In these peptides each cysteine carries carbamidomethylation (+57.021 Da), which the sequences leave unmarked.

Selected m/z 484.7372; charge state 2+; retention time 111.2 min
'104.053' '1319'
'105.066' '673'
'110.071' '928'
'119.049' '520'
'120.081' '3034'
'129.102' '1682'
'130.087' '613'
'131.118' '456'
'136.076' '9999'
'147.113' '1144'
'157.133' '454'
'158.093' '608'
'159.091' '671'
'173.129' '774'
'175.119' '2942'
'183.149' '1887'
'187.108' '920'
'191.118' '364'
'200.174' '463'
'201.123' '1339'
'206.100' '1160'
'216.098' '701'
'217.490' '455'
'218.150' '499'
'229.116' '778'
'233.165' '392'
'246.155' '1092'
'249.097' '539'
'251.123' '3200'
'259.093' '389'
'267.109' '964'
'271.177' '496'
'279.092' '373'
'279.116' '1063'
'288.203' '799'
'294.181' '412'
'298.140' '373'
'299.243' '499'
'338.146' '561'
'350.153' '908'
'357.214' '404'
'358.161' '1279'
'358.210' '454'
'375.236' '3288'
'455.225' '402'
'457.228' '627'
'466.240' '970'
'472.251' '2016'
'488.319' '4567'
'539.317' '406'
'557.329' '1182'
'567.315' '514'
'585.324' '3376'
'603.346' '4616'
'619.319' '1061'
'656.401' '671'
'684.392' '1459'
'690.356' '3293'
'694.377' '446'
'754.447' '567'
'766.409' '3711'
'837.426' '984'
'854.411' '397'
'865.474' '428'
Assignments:
104.05  imm M
120.08  imm F
158.09  y1-NH3
175.12  y1
246.16  y2
251.12  a2
279.12  b2
298.14  internal PEA
350.15  b3
455.23  y4-NH3
472.25  y4
619.32  y5
690.36  y6
837.43  y7
Candidate peptides:
1) MFAFPEAR (prob. 99%)
Mods: none; Elemental formula: C45H65N11O11S; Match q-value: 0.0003; Source protein: Transmembrane protein 132B (TMEM132B, Q14DG7); Protein's organism: Homo sapiens
Probably co-isolated: KVEEVVYDLSIR (3+), giving y2 288.20, b3 357.21, y3 375.24, y4 488.32, b5 585.32, y5 603.35, b6 684.39, y6 766.41, y7 865.47

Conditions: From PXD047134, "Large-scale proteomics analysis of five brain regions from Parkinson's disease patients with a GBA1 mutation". Organism: Homo sapiens. Conditions of this sample: material: brain tissue; clinical group: idiopathic Parkinson's disease. Cleavage enzyme: trypsin. Spectra were recorded on Q Exactive HF using HCD fragmentation.